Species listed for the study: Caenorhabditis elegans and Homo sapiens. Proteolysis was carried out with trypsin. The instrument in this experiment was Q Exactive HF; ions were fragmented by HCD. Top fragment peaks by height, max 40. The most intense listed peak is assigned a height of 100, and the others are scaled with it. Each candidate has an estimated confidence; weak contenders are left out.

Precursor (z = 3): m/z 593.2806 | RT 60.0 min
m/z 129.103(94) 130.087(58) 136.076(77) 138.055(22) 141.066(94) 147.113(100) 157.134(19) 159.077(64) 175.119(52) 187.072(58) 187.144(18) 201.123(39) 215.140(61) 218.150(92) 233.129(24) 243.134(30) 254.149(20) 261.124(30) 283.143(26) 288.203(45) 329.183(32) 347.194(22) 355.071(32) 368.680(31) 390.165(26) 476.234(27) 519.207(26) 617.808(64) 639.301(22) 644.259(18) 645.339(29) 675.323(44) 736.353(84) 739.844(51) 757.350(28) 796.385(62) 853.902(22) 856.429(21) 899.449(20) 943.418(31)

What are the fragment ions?
147.113 = y1 | 129.103 = y1-H2O | 218.150 = y2 | 736.353 = y6 | 136.076 = imm(Y) | 159.077 = a2 | 617.808 = y10 2+ | 796.385 = y13 2+ | 215.140 = internal LE-CO | 130.087 = y1-NH3 | 187.072 = b2 | 739.844 = y12 2+ | 675.323 = y11 2+ | 201.123 = y2-NH3 | 329.183 = y3-H2O | 368.680 = y6 2+ | 943.418 = b8 | 261.124 = internal PY | 243.134 = internal LE | 476.234 = y4 | 390.165 = internal PYE | 519.207 = internal PYEE | 233.129 = internal PY-CO | 347.194 = y3 | 639.301 = y5 | 853.902 = y14 2+

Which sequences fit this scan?
ADLEDQRDVPYEEAK
Confidence: 0.99
Other contenders: none

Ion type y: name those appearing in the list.
y1, y2, y3, y4, y5, y6, y10, y11, y12, y13 and y14.